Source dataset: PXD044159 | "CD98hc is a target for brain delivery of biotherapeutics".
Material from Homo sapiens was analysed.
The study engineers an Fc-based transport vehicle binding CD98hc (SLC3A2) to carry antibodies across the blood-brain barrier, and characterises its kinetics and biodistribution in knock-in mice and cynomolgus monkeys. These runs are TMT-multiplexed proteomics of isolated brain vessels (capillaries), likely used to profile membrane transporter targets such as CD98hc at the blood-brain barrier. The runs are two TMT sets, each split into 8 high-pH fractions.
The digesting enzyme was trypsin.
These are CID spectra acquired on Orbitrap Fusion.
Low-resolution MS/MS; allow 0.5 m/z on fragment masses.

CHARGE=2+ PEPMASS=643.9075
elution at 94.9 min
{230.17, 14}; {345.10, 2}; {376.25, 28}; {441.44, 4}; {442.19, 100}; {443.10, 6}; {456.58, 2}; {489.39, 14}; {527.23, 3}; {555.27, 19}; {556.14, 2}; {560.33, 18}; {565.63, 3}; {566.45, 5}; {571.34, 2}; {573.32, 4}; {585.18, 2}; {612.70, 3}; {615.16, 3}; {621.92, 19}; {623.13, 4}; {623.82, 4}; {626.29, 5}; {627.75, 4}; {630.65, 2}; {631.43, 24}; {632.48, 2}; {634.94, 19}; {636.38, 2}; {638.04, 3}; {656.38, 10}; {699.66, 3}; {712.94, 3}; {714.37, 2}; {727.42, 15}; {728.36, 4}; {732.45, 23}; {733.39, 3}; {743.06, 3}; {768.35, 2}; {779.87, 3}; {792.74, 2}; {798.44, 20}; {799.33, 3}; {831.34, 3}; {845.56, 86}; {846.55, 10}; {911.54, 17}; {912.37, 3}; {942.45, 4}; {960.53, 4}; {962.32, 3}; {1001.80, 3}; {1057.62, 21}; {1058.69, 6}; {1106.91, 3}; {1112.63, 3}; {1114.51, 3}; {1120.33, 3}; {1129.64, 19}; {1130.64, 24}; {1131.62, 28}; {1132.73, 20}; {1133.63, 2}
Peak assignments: 442.19 is b2, 845.56 is y6, 376.25 is y1, 631.43 is y4, 732.45 is y5, 798.44 is b6, 555.27 is b3, 634.94 is precursor-H2O++, 560.33 is y3, 911.54 is b7, 727.42 is b5, 489.39 is y2, 656.38 is b4, 846.55 is y6 iso1, 443.10 is b2 iso1, 960.53 is y7, 728.36 is b5 iso1, 733.39 is y5 iso1, 912.37 is b7 iso1, 799.33 is b6 iso1, 527.23 is a3, 632.48 is y4 iso1, 714.37 is y5-H2O, 556.14 is b3 iso1
Proposed peptide: [TMT6plex]-PDLTAALK[TMT6plex] [0.99]
Mods: a TMT 6/10/11-plex tag on the N-terminus and a TMT 6/10/11-plex tag on K8
Formula: C53[13C]8H105N11[15N]2O16
Mass error: -0.5 ppm
Matched intensity: 64%
Organism: Homo sapiens
Neutral mass: 1285.800 Da